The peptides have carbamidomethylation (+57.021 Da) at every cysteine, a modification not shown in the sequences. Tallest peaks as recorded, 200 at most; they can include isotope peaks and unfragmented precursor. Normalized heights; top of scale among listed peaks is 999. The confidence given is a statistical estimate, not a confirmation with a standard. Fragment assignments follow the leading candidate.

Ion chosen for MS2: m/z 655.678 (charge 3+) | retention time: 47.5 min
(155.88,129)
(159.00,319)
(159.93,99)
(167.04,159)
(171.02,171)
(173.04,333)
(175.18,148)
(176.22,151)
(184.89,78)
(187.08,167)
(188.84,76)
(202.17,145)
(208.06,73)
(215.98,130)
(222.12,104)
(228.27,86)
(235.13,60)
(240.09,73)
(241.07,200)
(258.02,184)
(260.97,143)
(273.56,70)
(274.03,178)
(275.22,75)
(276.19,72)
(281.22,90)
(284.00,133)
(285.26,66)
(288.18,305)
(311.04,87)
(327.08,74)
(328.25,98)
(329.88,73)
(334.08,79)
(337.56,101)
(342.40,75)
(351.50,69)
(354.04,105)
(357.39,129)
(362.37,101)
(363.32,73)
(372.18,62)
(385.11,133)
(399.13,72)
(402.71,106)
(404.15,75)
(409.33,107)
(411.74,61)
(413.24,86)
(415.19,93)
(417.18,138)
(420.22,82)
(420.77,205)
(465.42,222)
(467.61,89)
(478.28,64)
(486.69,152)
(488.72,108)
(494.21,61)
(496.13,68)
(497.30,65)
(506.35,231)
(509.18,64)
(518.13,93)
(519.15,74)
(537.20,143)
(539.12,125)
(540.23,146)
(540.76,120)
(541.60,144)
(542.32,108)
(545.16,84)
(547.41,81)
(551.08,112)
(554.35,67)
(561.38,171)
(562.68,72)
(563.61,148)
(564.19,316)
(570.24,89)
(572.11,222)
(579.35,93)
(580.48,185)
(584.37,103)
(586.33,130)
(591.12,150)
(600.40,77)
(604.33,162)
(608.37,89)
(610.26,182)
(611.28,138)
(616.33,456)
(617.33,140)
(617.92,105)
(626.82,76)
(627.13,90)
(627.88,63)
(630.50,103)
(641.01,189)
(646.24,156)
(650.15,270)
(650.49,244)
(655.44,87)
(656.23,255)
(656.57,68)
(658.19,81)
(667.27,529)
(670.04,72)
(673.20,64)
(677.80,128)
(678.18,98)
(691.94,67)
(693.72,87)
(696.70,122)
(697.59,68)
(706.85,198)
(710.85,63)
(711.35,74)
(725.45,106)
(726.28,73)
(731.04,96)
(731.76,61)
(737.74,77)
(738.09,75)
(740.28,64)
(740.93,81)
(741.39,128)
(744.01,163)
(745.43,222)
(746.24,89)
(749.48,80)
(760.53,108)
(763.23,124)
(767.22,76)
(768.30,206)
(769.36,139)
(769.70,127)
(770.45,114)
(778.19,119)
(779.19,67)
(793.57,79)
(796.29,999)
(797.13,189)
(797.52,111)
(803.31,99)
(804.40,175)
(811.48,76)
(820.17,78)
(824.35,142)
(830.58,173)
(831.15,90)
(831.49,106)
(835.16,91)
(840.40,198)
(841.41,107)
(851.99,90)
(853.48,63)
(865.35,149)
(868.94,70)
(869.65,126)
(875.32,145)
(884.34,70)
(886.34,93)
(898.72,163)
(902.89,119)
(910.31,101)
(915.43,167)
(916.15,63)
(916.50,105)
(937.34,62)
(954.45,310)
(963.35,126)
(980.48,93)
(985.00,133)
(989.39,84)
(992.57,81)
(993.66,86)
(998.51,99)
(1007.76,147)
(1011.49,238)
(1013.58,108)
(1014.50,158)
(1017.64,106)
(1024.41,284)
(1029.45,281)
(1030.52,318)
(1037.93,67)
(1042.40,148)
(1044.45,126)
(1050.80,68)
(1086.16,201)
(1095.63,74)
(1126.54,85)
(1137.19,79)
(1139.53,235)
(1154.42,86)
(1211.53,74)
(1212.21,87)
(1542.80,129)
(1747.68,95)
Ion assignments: y1 (175.18), y2 (288.18), y3 (417.18), y5 (667.27), y5(2+) (334.08), y6 (796.29), y8 (1011.49), y8(2+) (506.35), b3 (415.19), b7 (840.40), b7(2+) (420.77), b8 (954.45), b2-H2O (284.00), a2 (274.03), a6 (741.39), imm(W) (159.00), y6 isotope (797.13), b7 isotope (841.41)
Candidate: DWLRVVANSKESYELR
Confidence: firm
Modifications: none | Elemental formula: C87H137N25O27 | Share of listed intensity explained: 17% | Bonds covered: 8 of 15 | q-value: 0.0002 | Measured neutral mass: 1964.012 Da | Order taken from the database: D1-L3, R4-A7, S9-K10, S12-Y13

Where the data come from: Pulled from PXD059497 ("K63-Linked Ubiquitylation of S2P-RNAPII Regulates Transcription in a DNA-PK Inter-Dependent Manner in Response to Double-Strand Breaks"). Material from Homo sapiens was analysed. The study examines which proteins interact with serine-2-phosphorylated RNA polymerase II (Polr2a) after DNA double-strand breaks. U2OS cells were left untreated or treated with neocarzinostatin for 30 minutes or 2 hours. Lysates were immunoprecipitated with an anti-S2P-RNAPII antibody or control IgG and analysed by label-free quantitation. enzyme=trypsin. Spectra were recorded on Orbitrap Fusion Lumos using HCD fragmentation. The fragment scans are low resolution (about ±0.5 m/z).